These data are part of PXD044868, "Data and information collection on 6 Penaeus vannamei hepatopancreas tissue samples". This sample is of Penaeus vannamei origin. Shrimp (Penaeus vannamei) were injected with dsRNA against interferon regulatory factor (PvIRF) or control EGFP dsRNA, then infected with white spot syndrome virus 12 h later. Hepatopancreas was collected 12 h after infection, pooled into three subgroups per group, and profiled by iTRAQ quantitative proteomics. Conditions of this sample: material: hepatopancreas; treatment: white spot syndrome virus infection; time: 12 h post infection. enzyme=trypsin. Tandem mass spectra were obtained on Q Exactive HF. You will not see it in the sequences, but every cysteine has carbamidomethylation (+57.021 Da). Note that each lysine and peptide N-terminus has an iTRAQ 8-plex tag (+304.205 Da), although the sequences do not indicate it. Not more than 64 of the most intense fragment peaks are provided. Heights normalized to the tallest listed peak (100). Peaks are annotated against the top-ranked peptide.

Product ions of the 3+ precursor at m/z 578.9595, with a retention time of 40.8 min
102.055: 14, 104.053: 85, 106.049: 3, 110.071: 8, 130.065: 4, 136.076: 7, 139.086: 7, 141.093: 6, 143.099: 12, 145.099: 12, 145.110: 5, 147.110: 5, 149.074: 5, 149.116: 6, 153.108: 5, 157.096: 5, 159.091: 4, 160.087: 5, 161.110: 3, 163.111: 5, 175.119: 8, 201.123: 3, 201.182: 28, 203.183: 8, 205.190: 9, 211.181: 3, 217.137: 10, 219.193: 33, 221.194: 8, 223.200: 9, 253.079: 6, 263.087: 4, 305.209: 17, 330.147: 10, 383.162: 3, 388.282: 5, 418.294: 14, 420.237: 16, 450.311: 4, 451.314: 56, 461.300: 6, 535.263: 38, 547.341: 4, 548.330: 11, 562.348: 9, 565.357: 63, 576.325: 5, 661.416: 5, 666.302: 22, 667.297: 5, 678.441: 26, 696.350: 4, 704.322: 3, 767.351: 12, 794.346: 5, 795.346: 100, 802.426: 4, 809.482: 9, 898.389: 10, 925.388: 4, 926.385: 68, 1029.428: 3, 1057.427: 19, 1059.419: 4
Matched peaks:
y1 451.314
y2 565.357
y3 678.441
y4 809.482
b1 420.237
b2 535.263
b3 666.302
b4 795.346
b5 926.385
b6 1057.427
y2-NH3 548.330
y3-NH3 661.416
a4 767.351
a5 898.389
a6 1029.428
internal MM 263.087
imm(E) 102.055
imm(M) 104.053
whole tag 305.209
Hits:
- DDMEMMLNK, probability 99%
Formula: C58[13C]14H123N17[15N]2O23S3; Theoretical neutral mass: 1733.8612 Da; Precursor mass error: -2.6 ppm; Explained intensity: 64%; Bonds covered: 8 of 8; Taxon: Penaeus vannamei; Measured neutral mass: 1733.857 Da